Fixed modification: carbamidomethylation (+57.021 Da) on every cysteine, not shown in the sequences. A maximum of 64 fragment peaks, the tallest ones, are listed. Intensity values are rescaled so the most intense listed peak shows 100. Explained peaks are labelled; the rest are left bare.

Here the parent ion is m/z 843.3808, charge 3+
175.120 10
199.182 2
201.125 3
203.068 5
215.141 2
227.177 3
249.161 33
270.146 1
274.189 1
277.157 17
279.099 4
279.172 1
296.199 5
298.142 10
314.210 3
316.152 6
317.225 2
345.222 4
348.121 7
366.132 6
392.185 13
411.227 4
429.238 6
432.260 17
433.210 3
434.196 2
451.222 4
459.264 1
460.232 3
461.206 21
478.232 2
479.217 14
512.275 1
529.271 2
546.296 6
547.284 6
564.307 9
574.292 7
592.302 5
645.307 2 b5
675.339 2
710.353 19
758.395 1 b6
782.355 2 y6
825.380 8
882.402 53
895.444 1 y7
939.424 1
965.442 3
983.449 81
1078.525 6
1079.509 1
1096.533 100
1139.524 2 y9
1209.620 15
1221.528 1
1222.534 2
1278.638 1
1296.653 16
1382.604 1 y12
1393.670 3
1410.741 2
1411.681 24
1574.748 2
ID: KCDQIIDCLGGEDEIDCNFVK
Match confidence: 90%
Other contenders: none found
Monoisotopic mass: 2527.1029 Da
Intensity explained: 2%
Cleavages seen: 6 of 20
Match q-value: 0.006
Order not shown by the fragments: K1-I5, D7-L9, G10-E12, D13-E14, D16-K21
Probably mixed in: LYNSILTGDYDSAVR [z=2] - y1 175.120, y2 274.189, b2 277.157, y4 432.260, b4 478.232, y6 710.353, y7 825.380, y8 882.402, y9 983.449, y10 1096.533, y11 1209.620, y12 1296.653

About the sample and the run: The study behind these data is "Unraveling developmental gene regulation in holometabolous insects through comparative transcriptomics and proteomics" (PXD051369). The sample was obtained from Bombyx mori. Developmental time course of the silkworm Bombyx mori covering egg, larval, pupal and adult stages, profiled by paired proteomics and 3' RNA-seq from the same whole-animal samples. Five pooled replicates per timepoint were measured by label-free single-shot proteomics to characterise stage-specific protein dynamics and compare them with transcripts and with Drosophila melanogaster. Sample conditions: material: whole animal; time: egg, freshly laid (white); stage: egg. The enzyme used for digestion was trypsin. Precursors were fragmented using HCD; instrument: Orbitrap Exploris 480.